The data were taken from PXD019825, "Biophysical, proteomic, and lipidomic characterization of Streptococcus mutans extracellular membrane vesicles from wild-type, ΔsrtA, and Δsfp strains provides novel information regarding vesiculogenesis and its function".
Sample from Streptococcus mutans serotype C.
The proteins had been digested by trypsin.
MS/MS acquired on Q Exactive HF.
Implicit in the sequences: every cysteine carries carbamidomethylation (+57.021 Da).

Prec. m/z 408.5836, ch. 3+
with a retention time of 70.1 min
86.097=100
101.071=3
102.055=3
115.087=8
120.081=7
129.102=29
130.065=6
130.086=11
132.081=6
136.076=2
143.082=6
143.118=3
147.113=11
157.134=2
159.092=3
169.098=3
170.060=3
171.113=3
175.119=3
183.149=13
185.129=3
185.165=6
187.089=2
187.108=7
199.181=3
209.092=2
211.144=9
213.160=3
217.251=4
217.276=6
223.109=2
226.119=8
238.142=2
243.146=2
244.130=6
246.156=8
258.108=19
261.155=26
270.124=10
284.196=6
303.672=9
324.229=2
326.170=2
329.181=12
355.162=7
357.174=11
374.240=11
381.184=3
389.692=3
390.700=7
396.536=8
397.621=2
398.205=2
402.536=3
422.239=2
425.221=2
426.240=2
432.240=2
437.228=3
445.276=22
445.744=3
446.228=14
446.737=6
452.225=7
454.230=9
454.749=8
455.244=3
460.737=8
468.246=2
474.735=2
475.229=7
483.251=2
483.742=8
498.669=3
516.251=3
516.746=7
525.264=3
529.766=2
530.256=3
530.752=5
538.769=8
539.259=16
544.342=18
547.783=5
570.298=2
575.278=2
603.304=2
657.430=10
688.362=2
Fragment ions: L/I immonium (86.097), a2 (115.087), y1-H2O (129.102), y1-NH3 (130.086), b2 (143.082), int. VA-CO (143.118), y1 (147.113), int. AI-CO (157.134), int. VA (171.113), int. PI-CO (183.149), int. AI (185.129), int. IV-CO (185.165), int. PI (211.144), int. IV (213.160), y2-H2O (243.146), y2-NH3 (244.130), b3 (258.108), y2 (261.155), int. IVA (284.196), int. PII (324.229), a4 (329.181), b4 (357.174), y3 (374.240), y4 (445.276), b5 (454.230), y5 (544.342), y6 (657.430)
ID: AADVPIIVAINK (prob. 0.99)
Modifications: none; Elemental formula: C56H98N14O16; Precursor mass error: +0.4 ppm; Bond coverage: 10 of 11; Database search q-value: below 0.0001; Protein match: Translation initiation factor IF-2 (infB, Q8DVP9); Protein positions: 517-528; Neutral mass: 1222.729 Da